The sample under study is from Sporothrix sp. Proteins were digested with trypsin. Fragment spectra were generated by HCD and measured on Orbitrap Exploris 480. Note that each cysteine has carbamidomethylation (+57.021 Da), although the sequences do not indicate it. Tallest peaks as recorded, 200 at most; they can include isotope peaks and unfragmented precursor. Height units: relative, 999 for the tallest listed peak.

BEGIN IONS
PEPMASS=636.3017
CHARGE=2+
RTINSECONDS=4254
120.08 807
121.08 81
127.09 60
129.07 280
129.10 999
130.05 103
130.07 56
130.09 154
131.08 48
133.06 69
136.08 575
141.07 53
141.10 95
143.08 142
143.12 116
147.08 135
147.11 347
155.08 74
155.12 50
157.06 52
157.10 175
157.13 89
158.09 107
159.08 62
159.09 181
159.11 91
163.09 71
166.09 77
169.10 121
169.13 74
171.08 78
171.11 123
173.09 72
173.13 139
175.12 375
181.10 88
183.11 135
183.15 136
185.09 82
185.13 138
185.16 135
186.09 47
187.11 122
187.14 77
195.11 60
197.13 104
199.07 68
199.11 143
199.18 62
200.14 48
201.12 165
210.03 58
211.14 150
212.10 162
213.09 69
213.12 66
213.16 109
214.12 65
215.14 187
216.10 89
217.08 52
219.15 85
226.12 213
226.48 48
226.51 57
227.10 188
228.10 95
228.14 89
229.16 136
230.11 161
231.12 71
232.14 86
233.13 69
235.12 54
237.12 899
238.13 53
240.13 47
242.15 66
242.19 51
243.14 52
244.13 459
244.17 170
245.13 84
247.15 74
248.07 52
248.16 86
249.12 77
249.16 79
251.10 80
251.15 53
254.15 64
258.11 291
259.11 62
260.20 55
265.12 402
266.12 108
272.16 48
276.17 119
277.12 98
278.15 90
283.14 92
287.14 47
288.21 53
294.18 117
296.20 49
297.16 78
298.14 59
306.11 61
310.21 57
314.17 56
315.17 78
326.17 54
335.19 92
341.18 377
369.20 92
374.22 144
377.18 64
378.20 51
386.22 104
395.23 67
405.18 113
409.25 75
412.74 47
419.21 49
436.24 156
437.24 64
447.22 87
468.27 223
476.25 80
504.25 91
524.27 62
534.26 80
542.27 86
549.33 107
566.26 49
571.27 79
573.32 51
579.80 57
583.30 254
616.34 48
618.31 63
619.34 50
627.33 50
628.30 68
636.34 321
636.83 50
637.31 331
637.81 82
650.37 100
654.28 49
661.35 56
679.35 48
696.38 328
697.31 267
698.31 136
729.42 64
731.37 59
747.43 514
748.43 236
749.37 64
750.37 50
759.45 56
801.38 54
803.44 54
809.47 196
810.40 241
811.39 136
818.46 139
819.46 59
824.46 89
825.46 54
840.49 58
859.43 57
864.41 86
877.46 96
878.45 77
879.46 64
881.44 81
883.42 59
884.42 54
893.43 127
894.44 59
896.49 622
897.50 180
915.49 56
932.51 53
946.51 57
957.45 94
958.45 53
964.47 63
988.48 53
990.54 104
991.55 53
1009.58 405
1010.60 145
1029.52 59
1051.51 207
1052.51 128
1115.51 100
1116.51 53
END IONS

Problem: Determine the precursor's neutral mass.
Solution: M = (m/z − 1.00728) × 2 = 1270.589 Da.

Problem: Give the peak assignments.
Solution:
- 129.10: a1
- 136.08: Y immonium
- 157.10: b1
- 158.09: y1-NH3
- 175.12: y1
- 226.12: b2-H2O
- 244.13: b2
- 276.17: y2
- 297.16: b3-H2O
- 306.11: int(SAM(ox))
- 315.17: b3
- 534.26: y4
- 697.31: y5
- 698.31: y5 isotope
- 810.40: y6
- 893.43: y7-CH4SO
- 894.44: y7-CH4SO isotope
- 957.45: y7
- 964.47: y8-CH4SO
- 1051.51: y9-CH4SO
- 1052.51: y9-CH4SO isotope
- 1115.51: y9
- 1116.51: y9 isotope

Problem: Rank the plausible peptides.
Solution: (carb)-ISAM(ox)IYEETR (85%) or anything else (15%)

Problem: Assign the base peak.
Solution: m/z 129.10 is labelled a1, which refers to the first residue (I), charge 1+, minus CO.

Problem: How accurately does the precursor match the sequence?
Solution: A theoretical m/z of 636.3005 puts the error at +2.0 ppm.

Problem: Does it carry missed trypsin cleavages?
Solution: Count: 0.